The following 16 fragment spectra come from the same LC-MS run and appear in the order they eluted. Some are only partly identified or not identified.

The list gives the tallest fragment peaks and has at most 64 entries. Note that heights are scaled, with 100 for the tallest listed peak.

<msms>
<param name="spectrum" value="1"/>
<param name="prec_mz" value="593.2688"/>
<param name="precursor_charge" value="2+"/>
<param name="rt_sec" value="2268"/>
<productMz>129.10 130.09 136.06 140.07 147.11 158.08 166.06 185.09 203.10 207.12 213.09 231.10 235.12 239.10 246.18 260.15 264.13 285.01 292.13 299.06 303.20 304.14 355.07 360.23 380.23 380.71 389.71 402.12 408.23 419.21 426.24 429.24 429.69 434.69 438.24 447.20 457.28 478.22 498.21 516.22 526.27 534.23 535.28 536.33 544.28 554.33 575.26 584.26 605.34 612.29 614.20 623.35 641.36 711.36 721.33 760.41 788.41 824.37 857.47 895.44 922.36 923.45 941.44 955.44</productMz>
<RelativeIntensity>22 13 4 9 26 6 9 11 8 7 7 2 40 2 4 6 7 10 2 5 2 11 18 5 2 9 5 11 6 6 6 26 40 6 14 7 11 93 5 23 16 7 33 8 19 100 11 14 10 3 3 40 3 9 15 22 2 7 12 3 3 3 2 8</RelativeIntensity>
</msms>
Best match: ETPHS(ph)PPGGVK [99%]
Molecular formula: C48H77N14O19P | Calculated mass: 1184.5227 Da | Mass error: +0.3 ppm | Protein's organism: Homo sapiens | Measured neutral mass: 1184.523 Da
Ions assigned:
m/z 129.10: y1-H2O
m/z 130.09: y1-NH3
m/z 147.11: y1
m/z 203.10: a2
m/z 207.12: int. PH-CO
m/z 213.09: b2-H2O
m/z 231.10: b2
m/z 235.12: int. PH
m/z 246.18: y2
m/z 303.20: y3
m/z 360.23: y4
m/z 380.71: y8-H3PO4++
m/z 402.12: int. PHS(ph)
m/z 408.23: int. PPGGV
m/z 429.24: y9-H3PO4++
m/z 429.69: y8++
m/z 447.20: b4-H2O
m/z 457.28: y5
m/z 478.22: y9++
m/z 534.23: b5-H3PO4
m/z 544.28: precursor-H3PO4++
m/z 554.33: y6
m/z 584.26: precursor-H2O++
m/z 614.20: b5-H2O
m/z 623.35: y7-H3PO4
m/z 721.33: y7
m/z 760.41: y8-H3PO4
m/z 857.47: y9-H3PO4
m/z 922.36: b9-H2O
m/z 941.44: b10-H3PO4
m/z 955.44: y9

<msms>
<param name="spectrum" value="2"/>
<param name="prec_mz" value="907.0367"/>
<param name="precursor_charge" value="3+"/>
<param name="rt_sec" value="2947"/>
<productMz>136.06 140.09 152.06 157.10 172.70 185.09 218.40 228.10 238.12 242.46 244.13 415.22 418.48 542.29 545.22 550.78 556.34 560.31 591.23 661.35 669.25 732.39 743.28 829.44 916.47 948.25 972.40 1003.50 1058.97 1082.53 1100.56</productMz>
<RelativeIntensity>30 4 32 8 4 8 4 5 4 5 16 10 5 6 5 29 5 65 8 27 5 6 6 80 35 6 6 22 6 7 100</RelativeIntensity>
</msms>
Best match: SSSS(ph)ASQSNHSC(cam)TSMPSSPATPASGTK [10%]; alternatively SSSSAS(ph)QSNHSC(cam)TSMPSSPATPASGTK [10%]; alternatively SSS(ph)SASQSNHSC(cam)TSMPSSPATPASGTK [10%]; alternatively SS(ph)SSASQSNHSC(cam)TSMPSSPATPASGTK [10%]; alternatively something else [60%]
Measured neutral mass: 2718.088 Da
Ions assigned, assuming the first:
m/z 157.10: int. PS-CO
m/z 185.09: int. PS
m/z 415.22: y9++
m/z 550.78: y12++
m/z 560.31: y6
m/z 661.35: y7
m/z 732.39: y8
m/z 829.44: y9
m/z 916.47: y10
m/z 1003.50: y11
m/z 1100.56: y12

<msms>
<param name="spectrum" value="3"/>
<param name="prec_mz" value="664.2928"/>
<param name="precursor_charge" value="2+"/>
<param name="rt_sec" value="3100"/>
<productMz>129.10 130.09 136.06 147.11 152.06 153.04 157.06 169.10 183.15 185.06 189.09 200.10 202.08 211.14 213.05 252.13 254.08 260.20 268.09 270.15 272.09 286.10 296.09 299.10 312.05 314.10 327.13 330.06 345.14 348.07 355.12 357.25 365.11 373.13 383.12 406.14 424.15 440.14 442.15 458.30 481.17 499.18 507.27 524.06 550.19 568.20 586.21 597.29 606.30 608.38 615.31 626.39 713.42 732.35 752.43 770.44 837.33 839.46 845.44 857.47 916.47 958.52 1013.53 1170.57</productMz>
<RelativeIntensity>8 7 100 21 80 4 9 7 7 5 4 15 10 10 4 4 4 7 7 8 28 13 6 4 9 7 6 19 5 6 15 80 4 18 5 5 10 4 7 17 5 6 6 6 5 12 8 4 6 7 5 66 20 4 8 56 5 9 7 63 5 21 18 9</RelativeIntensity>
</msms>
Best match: SS(ph)DTSGSPATPLK [75%]; alternatively S(ph)SDTSGSPATPLK [20%]
Protein's organism: Homo sapiens | Measured neutral mass: 1326.571 Da
Ions assigned, assuming the first:
m/z 129.10: y1-H2O
m/z 130.09: y1-NH3
m/z 147.11: y1
m/z 157.06: b2-H3PO4
m/z 169.10: int. PA
m/z 183.15: int. PL-CO
m/z 189.09: int. TS
m/z 211.14: int. PL
m/z 252.13: int. PAT-H2O
m/z 260.20: y2
m/z 270.15: int. PAT
m/z 272.09: b3-H3PO4
m/z 357.25: y3
m/z 373.13: b4-H3PO4
m/z 458.30: y4
m/z 608.38: y6-H2O
m/z 615.31: precursor-H3PO4++
m/z 626.39: y6
m/z 713.42: y7
m/z 752.43: y8-H2O
m/z 770.44: y8
m/z 839.46: y9-H2O
m/z 857.47: y9
m/z 958.52: y10
Further peaks fit a co-eluting peptide: NSNPALNDNLEK/2 at m/z 664.83, with b2 202.08, y6 732.35, y7 845.44, y8 916.47, y9 1013.53

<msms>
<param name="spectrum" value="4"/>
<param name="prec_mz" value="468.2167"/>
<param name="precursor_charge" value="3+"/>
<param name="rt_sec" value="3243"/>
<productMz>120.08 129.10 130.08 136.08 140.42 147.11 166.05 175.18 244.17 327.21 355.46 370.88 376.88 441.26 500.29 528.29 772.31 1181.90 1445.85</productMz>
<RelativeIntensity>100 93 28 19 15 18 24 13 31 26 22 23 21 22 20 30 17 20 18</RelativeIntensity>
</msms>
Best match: RGLNSSFETS(ph)PK [50%]; alternatively RGLNSSFET(ph)SPK [20%]; alternatively RGLNSS(ph)FETSPK [15%]
Protein's organism: Homo sapiens | Measured neutral mass: 1401.628 Da
Ions assigned, assuming the first:
m/z 120.08: Imm-F
m/z 129.10: y1-H2O
m/z 130.08: y1-NH3
m/z 147.11: y1
m/z 244.17: y2
m/z 327.21: b3
m/z 441.26: b4
m/z 500.29: a5
m/z 528.29: b5

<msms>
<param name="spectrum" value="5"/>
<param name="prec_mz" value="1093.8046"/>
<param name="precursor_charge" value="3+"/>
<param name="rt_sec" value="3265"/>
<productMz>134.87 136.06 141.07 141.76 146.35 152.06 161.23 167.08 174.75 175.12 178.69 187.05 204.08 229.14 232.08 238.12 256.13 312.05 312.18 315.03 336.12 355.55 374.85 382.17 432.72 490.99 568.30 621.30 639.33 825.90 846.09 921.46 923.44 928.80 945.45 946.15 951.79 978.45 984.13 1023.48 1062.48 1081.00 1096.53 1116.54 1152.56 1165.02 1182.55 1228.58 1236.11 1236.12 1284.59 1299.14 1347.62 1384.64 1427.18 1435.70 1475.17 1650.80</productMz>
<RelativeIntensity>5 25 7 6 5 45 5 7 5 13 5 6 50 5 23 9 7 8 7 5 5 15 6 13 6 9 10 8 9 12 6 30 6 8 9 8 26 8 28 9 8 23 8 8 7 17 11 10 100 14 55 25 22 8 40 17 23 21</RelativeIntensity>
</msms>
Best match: C(cam)APSAGS(ph)PAAAVGRES(ph)PGAAATSSSGPQAQQHR [65%]; alternatively C(cam)APS(ph)AGSPAAAVGRES(ph)PGAAATSSSGPQAQQHR [20%]
Protein's organism: Homo sapiens | Measured neutral mass: 3278.392 Da
Ions assigned, assuming the first:
m/z 175.12: y1
m/z 204.08: a2
m/z 232.08: b2
m/z 238.12: int. APS-H2O
m/z 256.13: int. APS
m/z 312.18: y2
m/z 432.72: y7++
m/z 568.30: y4
m/z 639.33: y5
m/z 825.90: y17++
m/z 921.46: y8
m/z 1116.54: y23-H3PO4++
m/z 1182.55: y11
m/z 1236.11: y26-H3PO4++
m/z 1650.80: y17

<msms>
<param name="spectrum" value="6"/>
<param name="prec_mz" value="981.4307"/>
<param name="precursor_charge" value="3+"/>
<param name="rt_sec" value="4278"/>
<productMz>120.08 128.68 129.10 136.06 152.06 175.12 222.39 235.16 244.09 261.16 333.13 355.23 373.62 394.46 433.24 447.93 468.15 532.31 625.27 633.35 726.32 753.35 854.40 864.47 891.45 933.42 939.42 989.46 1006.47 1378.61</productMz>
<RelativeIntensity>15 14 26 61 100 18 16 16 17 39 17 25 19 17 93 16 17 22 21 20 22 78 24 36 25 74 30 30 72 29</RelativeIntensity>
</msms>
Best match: DSENT(ph)PVKGGTVADLDEQDEETVTAGGK [70%]; alternatively DS(ph)ENTPVKGGTVADLDEQDEETVTAGGK [15%]; alternatively DSENTPVKGGT(ph)VADLDEQDEETVTAGGK [5%]
Protein's organism: Homo sapiens | Measured neutral mass: 2941.270 Da
Ions assigned, assuming the first:
m/z 129.10: y1-H2O
m/z 261.16: y3
m/z 433.24: y5
m/z 532.31: y6
m/z 633.35: y7
m/z 891.45: y9
m/z 939.42: y18++
m/z 989.46: y10-NH3
m/z 1006.47: y10
m/z 1378.61: y13

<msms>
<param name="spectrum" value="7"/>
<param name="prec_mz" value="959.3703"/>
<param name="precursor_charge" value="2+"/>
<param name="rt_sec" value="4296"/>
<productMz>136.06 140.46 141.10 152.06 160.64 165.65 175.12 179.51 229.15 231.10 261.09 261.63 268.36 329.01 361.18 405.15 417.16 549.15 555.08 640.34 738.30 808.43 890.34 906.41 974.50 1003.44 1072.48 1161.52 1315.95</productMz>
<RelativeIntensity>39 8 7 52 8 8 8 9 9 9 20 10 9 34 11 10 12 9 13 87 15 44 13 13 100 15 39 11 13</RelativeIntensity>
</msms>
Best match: METEADAPS(ph)PAPS(ph)LGER [90%]
Molecular formula: C72H118N20O35P2S | Calculated mass: 1916.7264 Da | Mass error: -0.2 ppm | Protein's organism: Homo sapiens | Measured neutral mass: 1916.726 Da
Ions assigned:
m/z 175.12: y1
m/z 261.09: b2
m/z 361.18: y3
m/z 417.16: int. TEAD
m/z 640.34: y6-H3PO4
m/z 808.43: y8-H3PO4
m/z 906.41: y8
m/z 1072.48: y10-H3PO4

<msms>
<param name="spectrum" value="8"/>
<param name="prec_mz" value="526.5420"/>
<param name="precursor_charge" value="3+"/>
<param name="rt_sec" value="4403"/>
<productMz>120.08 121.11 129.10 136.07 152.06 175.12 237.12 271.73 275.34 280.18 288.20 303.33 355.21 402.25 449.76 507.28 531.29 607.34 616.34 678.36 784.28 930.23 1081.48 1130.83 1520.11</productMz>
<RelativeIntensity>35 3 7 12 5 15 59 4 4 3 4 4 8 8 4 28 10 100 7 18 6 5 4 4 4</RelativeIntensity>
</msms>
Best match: GSGTAS(ph)DDEFENLR [40%]; alternatively GSGT(ph)ASDDEFENLR [25%]; alternatively GS(ph)GTASDDEFENLR [25%]
Protein's organism: Homo sapiens | Measured neutral mass: 1576.604 Da
Ions assigned, assuming the first:
m/z 120.08: Imm-F
m/z 175.12: y1
m/z 288.20: y2
m/z 402.25: y3
m/z 531.29: y4
m/z 678.36: y5

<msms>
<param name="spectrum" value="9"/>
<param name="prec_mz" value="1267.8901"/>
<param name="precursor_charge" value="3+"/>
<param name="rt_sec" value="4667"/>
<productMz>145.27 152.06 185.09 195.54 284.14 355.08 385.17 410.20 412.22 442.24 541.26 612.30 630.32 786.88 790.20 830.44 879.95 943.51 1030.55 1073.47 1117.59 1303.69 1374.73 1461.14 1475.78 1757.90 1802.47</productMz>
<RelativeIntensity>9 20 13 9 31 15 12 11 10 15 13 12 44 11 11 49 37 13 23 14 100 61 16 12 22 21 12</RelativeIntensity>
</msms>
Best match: SPVQEASSATDTDTNS(ph)QEDPADTASVSSLSLSTGHTK [25%]; alternatively SPVQEASS(ph)ATDTDTNSQEDPADTASVSSLSLSTGHTK [15%]; alternatively SPVQEASSATDTDT(ph)NSQEDPADTASVSSLSLSTGHTK [15%]; alternatively SPVQEASSATDT(ph)DTNSQEDPADTASVSSLSLSTGHTK [10%]; alternatively something else [35%]
Measured neutral mass: 3800.648 Da
Ions assigned, assuming the first:
m/z 185.09: b2
m/z 385.17: int. PADT
m/z 412.22: b4
m/z 442.24: y4
m/z 541.26: b5
m/z 612.30: b6
m/z 630.32: y6
m/z 786.88: y16-H2O++
m/z 830.44: y8
m/z 879.95: y18++
m/z 943.51: y9
m/z 1030.55: y10
m/z 1073.47: b11
m/z 1117.59: y11
m/z 1303.69: y13
m/z 1374.73: y14
m/z 1475.78: y15

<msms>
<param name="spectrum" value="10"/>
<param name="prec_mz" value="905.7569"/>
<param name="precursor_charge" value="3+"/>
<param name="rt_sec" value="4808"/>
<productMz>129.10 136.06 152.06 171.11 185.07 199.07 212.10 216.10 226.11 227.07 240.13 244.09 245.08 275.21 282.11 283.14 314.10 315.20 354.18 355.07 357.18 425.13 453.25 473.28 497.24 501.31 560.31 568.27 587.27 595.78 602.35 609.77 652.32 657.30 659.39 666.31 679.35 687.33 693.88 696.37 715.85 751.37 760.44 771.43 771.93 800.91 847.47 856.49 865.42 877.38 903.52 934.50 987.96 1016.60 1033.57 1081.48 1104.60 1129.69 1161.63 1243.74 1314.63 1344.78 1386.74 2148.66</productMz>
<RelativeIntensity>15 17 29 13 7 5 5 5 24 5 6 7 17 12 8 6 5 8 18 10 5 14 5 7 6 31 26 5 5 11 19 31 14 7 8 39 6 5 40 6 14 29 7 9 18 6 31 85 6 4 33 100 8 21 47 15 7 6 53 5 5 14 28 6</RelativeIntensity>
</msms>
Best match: SSSLSAANTS(ph)QTNPQGAVSSTVSGLQR [20%]; alternatively SSSLS(ph)AANTSQTNPQGAVSSTVSGLQR [15%]; alternatively S(ph)SSLSAANTSQTNPQGAVSSTVSGLQR [15%]; alternatively SSSLSAANT(ph)SQTNPQGAVSSTVSGLQR [15%]; alternatively something else [35%]
Measured neutral mass: 2714.249 Da
Ions assigned, assuming the first:
m/z 244.09: b3-H2O
m/z 283.14: int. PQG
m/z 354.18: int. PQGA
m/z 357.18: b4-H2O
m/z 453.25: int. PQGAV
m/z 473.28: y4
m/z 560.31: y5
m/z 659.39: y6
m/z 693.88: y14++
m/z 760.44: y7
m/z 847.47: y8
m/z 934.50: y9
m/z 1033.57: y10
m/z 1104.60: y11
m/z 1161.63: y12
m/z 1314.63: y26++
m/z 1386.74: y14

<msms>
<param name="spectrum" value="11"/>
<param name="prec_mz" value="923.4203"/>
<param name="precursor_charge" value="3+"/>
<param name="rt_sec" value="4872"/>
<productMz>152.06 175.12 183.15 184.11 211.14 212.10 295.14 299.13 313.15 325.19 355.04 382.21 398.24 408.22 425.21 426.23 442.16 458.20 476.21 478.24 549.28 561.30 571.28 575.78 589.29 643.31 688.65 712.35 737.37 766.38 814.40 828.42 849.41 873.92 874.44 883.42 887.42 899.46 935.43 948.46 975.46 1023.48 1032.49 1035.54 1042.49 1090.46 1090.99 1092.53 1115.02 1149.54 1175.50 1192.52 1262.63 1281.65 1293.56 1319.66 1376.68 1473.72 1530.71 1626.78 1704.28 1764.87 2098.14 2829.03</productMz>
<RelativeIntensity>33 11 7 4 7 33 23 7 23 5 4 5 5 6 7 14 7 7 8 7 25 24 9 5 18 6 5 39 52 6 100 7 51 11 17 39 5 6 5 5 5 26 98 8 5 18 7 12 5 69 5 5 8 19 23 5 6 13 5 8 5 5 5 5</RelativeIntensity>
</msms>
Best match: LPNTYPNSSS(ph)PGPGGLGGSVHYATMAR [75%]; alternatively LPNTYPNSS(ph)SPGPGGLGGSVHYATMAR [20%]
Protein's organism: Homo sapiens | Measured neutral mass: 2767.239 Da
Ions assigned, assuming the first:
m/z 175.12: y1
m/z 183.15: a2
m/z 184.11: int. PN-CO
m/z 211.14: b2
m/z 212.10: int. PN
m/z 295.14: int. PNT-H2O
m/z 299.13: int. PNS
m/z 313.15: int. PNT
m/z 325.19: b3
m/z 382.21: int. PGGLG
m/z 398.24: a4
m/z 408.22: b4-H2O
m/z 425.21: y7++
m/z 426.23: b4
m/z 476.21: int. PNTY
m/z 478.24: y4
m/z 549.28: y5
m/z 561.30: a5
m/z 571.28: b5-H2O
m/z 589.29: b5
m/z 712.35: y6
m/z 737.37: y15++
m/z 814.40: y17++
m/z 849.41: y7
m/z 887.42: b8
m/z 948.46: y8
m/z 1092.53: y10
m/z 1149.54: y11
m/z 1262.63: y12
m/z 1319.66: y13
m/z 1376.68: y14
m/z 1473.72: y15

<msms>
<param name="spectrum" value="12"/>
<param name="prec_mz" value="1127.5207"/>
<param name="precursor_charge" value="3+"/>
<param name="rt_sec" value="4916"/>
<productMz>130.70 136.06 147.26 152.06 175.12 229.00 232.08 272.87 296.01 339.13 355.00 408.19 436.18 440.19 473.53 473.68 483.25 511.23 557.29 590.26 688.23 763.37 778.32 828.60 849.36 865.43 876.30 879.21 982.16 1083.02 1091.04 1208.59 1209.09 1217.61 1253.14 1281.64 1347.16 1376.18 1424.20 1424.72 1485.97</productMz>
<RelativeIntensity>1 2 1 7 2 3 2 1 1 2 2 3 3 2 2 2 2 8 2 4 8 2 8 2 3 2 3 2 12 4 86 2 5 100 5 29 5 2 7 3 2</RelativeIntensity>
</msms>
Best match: (pyro)-QSGT(ph)PPGMGAPGVPGAAGVGGAGGREPSTASGGGQLNR [50%]; alternatively (pyro)-QS(ph)GTPPGMGAPGVPGAAGVGGAGGREPSTASGGGQLNR [10%]; alternatively something else [40%]
Measured neutral mass: 3379.540 Da
Ions assigned, assuming the first:
m/z 175.12: y1
m/z 339.13: b4-H3PO4
m/z 436.18: b5-H3PO4
m/z 440.19: int. PPGMG
m/z 511.23: int. PPGMGA
m/z 590.26: b7-H3PO4
m/z 688.23: b7
m/z 778.32: b9-H3PO4
m/z 849.36: b10-H3PO4
m/z 876.30: b9
m/z 1091.04: y25++
m/z 1209.09: y28-NH3++
m/z 1217.61: y28++
m/z 1253.14: y29++
m/z 1281.64: y30++
m/z 1347.16: y31++
m/z 1424.20: y33++

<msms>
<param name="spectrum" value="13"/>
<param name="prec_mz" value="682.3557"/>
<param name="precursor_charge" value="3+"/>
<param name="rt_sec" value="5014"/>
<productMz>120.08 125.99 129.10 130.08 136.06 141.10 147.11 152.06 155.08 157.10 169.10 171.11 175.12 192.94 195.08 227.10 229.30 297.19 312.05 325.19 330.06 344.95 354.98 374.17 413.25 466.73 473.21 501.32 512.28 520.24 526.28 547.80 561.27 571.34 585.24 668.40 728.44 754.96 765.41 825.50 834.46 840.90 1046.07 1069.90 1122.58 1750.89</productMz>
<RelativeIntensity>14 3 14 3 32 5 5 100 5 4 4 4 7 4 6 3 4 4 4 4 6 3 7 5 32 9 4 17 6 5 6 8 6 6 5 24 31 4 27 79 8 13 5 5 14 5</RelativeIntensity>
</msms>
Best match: DS(ph)DKRPSLGLAPGGLAVVGR [45%]; alternatively DSDKRPS(ph)LGLAPGGLAVVGR [45%]
Protein's organism: Homo sapiens | Measured neutral mass: 2044.045 Da
Ions assigned, assuming the first:
m/z 175.12: y1
m/z 325.19: int. PGGL
m/z 413.25: y9++
m/z 501.32: y5
m/z 526.28: b10-H3PO4++
m/z 728.44: y8
m/z 825.50: y9
m/z 1122.58: b11-H3PO4

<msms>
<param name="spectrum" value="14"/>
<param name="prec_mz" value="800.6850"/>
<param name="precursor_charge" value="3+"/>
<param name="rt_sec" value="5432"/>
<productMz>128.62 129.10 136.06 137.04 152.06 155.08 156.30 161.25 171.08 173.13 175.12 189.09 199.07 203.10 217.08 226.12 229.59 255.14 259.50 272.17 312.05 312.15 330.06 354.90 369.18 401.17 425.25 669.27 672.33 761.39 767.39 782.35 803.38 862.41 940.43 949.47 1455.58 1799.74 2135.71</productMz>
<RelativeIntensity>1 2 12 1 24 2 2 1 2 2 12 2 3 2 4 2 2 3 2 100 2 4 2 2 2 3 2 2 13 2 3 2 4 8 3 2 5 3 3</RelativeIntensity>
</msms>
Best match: ESLGGTETEY(ph)SLLHMPSTDPR [30%]; alternatively ESLGGTETEYS(ph)LLHMPSTDPR [25%]; alternatively ESLGGT(ph)ETEYSLLHMPSTDPR [15%]; alternatively ESLGGTET(ph)EYSLLHMPSTDPR [10%]; alternatively something else [20%]
Protein's organism: Homo sapiens | Measured neutral mass: 2399.033 Da
Ions assigned, assuming the first:
m/z 175.12: y1
m/z 189.09: a2
m/z 199.07: b2-H2O
m/z 217.08: b2
m/z 255.14: y2-NH3
m/z 272.17: y2
m/z 312.15: b3-H2O
m/z 369.18: b4-H2O
m/z 401.17: int. PSTD
m/z 672.33: y6
m/z 803.38: y7
m/z 940.43: y8

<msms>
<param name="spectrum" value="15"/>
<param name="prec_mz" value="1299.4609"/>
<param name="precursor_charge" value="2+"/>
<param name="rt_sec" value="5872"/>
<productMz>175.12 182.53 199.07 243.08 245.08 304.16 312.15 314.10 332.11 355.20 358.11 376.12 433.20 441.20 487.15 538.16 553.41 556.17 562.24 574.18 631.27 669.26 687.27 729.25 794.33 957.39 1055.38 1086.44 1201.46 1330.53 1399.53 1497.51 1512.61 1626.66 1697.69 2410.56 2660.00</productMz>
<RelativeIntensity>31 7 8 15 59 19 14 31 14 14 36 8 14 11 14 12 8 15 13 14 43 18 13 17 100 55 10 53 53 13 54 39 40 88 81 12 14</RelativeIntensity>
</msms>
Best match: EMDESLANLS(ph)EDEYYS(ph)EEER [98%]
Molecular formula: C100H150N24O51P2S | Calculated mass: 2596.9078 Da | Mass error: -0.2 ppm | Protein's organism: Homo sapiens | Measured neutral mass: 2596.907 Da
Ions assigned:
m/z 175.12: y1
m/z 243.08: b2-H2O
m/z 245.08: int. DE
m/z 304.16: y2
m/z 314.10: int. DES-H2O
m/z 332.11: int. DES
m/z 358.11: b3-H2O
m/z 376.12: b3
m/z 433.20: y3
m/z 487.15: b4-H2O
m/z 562.24: y4
m/z 574.18: b5-H2O
m/z 631.27: y5-H3PO4
m/z 687.27: b6-H2O
m/z 729.25: y5
m/z 794.33: y6-H3PO4
m/z 957.39: y7-H3PO4
m/z 1055.38: y7
m/z 1086.44: y8-H3PO4
m/z 1201.46: y9-H3PO4
m/z 1330.53: y10-H3PO4
m/z 1497.51: y11-H3PO4

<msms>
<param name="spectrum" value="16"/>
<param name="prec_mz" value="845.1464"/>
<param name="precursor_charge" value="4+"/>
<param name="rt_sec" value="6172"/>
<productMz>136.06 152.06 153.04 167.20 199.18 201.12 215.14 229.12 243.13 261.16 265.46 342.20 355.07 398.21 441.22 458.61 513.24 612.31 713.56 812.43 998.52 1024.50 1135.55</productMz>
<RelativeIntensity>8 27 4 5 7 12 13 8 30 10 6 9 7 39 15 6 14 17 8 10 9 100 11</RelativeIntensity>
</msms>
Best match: IETS(ph)IGQSTVIIDLTEDSNEQPDSLVDHNK [20%]; alternatively IETSIGQS(ph)TVIIDLTEDSNEQPDSLVDHNK [20%]; alternatively IETSIGQSTVIIDLTEDS(ph)NEQPDSLVDHNK [15%]; alternatively IETSIGQST(ph)VIIDLTEDSNEQPDSLVDHNK [10%]; alternatively something else [35%]
Measured neutral mass: 3376.556 Da
Ions assigned, assuming the first:
m/z 201.12: int. TV
m/z 215.14: a2
m/z 229.12: int. ID
m/z 243.13: b2
m/z 261.16: y2
m/z 342.20: int. IID
m/z 398.21: y3
m/z 513.24: y4
m/z 612.31: y5
m/z 812.43: y7
m/z 998.52: b10-H3PO4
m/z 1024.50: y9
m/z 1135.55: y10-NH3

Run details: The material is from Homo sapiens. Sample conditions: strain: Nalm-6; material: leukaemia cells isolated from co-culture; health: acute lymphoblastic leukaemia; medium: RPMI 1640 with 10% FBS; extract: phosphopeptides (TiO2 enrichment). The proteins were cleaved with trypsin. Data were collected on Q Exactive.